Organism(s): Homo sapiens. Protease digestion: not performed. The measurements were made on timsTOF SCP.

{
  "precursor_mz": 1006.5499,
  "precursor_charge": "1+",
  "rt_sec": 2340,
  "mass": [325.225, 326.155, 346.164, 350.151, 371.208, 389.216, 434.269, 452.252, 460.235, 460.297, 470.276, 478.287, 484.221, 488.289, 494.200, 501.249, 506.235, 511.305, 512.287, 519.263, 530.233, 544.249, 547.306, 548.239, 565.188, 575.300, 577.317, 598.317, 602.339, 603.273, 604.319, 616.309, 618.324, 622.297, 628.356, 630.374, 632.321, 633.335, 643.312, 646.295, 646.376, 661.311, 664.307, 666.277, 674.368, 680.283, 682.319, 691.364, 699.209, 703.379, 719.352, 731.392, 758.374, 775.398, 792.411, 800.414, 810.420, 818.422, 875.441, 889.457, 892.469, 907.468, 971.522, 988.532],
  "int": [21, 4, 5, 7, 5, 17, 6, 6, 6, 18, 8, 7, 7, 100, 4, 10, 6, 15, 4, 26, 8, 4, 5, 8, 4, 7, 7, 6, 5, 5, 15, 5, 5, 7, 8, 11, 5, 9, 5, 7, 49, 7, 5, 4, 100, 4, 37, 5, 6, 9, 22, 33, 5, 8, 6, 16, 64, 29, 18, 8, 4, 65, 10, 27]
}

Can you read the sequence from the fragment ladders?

Since the precursor at m/z 1006.5499 has charge 1+, its neutral mass is 1005.543 Da.

y ions: C-terminus first, starting mass water plus a proton (19.018):
y ion 519.263: +500.245 = an unread stretch
y ion 682.319: +163.056 = Y
y ion 810.420: +128.101 = K
y ion 907.468: +97.048 = P
Spacing between the final y ion and MH+: 99.08 = V

b-ion series, N-terminus onward, starting at 1.007 (a proton):
b ion 325.225: +324.218 = an unread stretch
b ion 488.289: +163.064 = Y
b ion 674.368: +186.079 = W
b ion 731.392: +57.024 = G
b ion 818.422: +87.030 = S
b ion 875.441: +57.019 = G
Final b -> MH+ less water: 113.10 = L/I

VPKYWGSGL, calculated mass 1005.528 Da, is the peptide that was matched. Note that the steps do not separate L from I.

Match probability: 0.99
Ions assigned: 325.23 is b3, 350.15 is internal-YW, 389.22 is internal-PKY, 460.30 is a4, 470.28 is b4-H2O, 488.29 is b4, 494.20 is internal-YWGS, 501.25 is y5-H2O, 519.26 is y5, 575.30 is internal-PKYW, 632.32 is internal-PKYWG, 646.38 is a5, 664.31 is y6-H2O, 674.37 is b5, 682.32 is y6, 719.35 is internal-PKYWGS, 731.39 is b6, 792.41 is y7-H2O, 800.41 is b7-H2O, 810.42 is y7, 818.42 is b7, 875.44 is b8, 889.46 is y8-H2O, 907.47 is y8, 988.53 is parent-H2O